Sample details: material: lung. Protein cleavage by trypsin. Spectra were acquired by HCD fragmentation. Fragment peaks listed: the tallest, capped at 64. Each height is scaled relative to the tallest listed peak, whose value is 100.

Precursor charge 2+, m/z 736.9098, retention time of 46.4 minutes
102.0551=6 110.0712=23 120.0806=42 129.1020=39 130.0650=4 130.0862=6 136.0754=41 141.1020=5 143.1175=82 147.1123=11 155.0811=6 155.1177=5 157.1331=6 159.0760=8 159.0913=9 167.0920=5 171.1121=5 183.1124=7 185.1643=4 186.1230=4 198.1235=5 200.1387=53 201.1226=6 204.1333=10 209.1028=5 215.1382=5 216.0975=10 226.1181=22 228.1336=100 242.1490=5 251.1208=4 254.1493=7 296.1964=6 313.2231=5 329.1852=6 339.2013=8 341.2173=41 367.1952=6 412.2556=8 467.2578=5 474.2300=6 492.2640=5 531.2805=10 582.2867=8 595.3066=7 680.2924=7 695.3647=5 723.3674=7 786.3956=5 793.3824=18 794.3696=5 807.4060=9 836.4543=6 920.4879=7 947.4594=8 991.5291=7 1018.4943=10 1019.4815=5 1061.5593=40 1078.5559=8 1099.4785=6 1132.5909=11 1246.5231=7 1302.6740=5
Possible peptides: {"[Carbamidomethyl]-LGLAPQIQDLYGK": "70%"}
Neutral mass: 1471.805 Da
Fragment matches:
147.1123,y1
204.1333,y2
367.1952,y3
595.3066,y5
723.3674,y6
836.4543,y7
1061.5593,y9
531.2805,y9^2+
1132.5909,y10
171.1121,b1
228.1336,b2
341.2173,b3
412.2556,b4
129.1020,y1-H2O
130.0862,y1-NH3
186.1230,y2-H2O
143.1175,a1
200.1387,a2
313.2231,a3
198.1235,internal PQ-CO
226.1181,internal PQ
242.1490,internal QI
339.2013,internal PQI
467.2578,internal PQIQ
582.2867,internal PQIQD
695.3647,internal PQIQDL
136.0754,immonium Y